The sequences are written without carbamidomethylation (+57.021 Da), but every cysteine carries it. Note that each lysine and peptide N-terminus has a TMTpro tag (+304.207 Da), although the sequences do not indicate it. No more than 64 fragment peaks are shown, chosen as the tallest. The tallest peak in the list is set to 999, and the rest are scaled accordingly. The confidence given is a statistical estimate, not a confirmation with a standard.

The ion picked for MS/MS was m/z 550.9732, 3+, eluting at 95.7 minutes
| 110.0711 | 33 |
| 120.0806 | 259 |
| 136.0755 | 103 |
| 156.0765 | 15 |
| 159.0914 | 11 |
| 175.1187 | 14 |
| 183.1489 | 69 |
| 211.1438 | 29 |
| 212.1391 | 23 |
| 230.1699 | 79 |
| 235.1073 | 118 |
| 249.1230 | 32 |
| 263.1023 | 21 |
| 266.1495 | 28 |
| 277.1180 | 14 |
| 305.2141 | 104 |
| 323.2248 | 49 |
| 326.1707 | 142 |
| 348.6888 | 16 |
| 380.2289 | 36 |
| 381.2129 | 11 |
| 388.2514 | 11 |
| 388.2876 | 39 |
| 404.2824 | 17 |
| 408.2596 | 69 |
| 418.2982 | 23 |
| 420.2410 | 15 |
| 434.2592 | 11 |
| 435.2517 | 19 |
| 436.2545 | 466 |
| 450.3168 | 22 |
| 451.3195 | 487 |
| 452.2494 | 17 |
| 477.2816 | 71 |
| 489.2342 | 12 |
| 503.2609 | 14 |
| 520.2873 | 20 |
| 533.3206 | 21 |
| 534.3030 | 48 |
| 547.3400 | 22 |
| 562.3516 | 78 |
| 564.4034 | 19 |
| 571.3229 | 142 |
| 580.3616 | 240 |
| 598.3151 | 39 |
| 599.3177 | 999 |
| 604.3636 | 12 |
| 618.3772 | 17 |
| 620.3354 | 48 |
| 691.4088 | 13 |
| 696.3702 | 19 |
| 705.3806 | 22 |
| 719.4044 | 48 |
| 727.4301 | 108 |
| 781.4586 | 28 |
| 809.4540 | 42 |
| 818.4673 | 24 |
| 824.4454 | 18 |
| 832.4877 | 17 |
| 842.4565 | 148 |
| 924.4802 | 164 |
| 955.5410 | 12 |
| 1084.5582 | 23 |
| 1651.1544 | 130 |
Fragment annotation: 120.0806 = immonium F; 136.0755 = immonium Y; 183.1489 = PI-28 internal; 211.1438 = PI internal; 235.1073 = DF-28 internal; 249.1230 = FE-28 internal; 263.1023 = DF internal; 277.1180 = FE internal; 305.2141 = intact tag; 326.1707 = PID internal; 408.2596 = a1; 436.2545 = b1; 451.3195 = y1; 489.2342 = YPID internal; 562.3516 = y2-18; 571.3229 = a2; 580.3616 = y2; 599.3177 = b2; 696.3702 = b3; 727.4301 = y3; 781.4586 = a4; 809.4540 = b4; 824.4454 = y4-18; 842.4565 = y4; 924.4802 = b5; 955.5410 = y5
Top candidate: MYPIDFEK
Reliability: 0.99
Molecular formula: C65[13C]14H121N11[15N]4O20S
Calculated monoisotopic mass: 1649.8984 Da
Precursor mass error: -0.4 ppm
Matched intensity: 78%
Backbone bonds with an ion: 7 of 7
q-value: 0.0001
Precursor neutral mass: 1649.898 Da
Order not shown by the fragments: none

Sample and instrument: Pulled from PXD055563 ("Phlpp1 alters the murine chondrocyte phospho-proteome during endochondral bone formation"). Taxon: Mus musculus. Experimental condition: material: chondrocytes; extract: total protein (unenriched); fraction: 10. Protease for the digest: trypsin. Instrument = Orbitrap Fusion Lumos.